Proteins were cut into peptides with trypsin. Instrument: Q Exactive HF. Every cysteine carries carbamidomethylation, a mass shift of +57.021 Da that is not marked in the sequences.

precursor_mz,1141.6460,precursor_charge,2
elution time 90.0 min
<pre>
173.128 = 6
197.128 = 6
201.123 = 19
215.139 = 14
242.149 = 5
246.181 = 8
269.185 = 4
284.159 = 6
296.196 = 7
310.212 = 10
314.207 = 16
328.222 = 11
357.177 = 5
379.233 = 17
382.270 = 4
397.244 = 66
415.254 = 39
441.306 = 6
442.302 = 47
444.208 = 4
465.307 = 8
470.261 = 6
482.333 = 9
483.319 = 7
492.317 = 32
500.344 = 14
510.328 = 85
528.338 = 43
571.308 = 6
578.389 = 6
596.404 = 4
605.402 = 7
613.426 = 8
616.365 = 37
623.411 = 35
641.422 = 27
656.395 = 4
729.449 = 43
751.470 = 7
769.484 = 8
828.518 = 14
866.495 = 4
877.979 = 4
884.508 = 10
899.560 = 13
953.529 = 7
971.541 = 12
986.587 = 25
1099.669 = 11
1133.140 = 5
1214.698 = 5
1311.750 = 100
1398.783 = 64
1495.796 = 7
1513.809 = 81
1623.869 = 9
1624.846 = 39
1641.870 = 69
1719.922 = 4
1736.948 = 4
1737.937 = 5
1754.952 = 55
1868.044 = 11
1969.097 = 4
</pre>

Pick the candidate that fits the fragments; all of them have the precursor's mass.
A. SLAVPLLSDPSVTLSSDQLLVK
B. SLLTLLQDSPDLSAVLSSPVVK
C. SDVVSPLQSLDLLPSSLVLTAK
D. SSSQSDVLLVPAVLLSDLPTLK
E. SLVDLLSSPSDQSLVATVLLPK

(B)
b and y ion matches: 2 for A, 25 for B, 0 for C, 0 for D and 2 for E.

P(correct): 99%
Peak assignments: 246.181 is y2, 442.302 is y4, 616.365 is y6, 729.449 is y7, 828.518 is y8, 899.560 is y9, 986.587 is y10, 1099.669 is y11, 1214.698 is y12, 1311.750 is y13, 1398.783 is y14, 1513.809 is y15, 1641.870 is y16, 1754.952 is y17, 877.979 is y17^2, 1868.044 is y18, 1969.097 is y19, 201.123 is b2, 314.207 is b3, 415.254 is b4, 528.338 is b5, 641.422 is b6, 769.484 is b7, 884.508 is b8, 971.541 is b9, 328.222 is y3-NH3, 1495.796 is y15-H2O, 1623.869 is y16-H2O, 1624.846 is y16-NH3, 1737.937 is y17-NH3, 296.196 is b3-H2O, 397.244 is b4-H2O, 510.328 is b5-H2O, 623.411 is b6-H2O, 751.470 is b7-H2O, 866.495 is b8-H2O, 953.529 is b9-H2O, 173.128 is a2, 500.344 is a5, 613.426 is a6, 1133.140 is parent-NH3^2, 197.128 is PV internal, 215.139 is LT internal, 242.149 is LQ internal, 284.159 is SPV internal, 357.177 is LQD internal, 441.306 is LLTL internal, 444.208 is LQDS internal, 470.261 is LLQD internal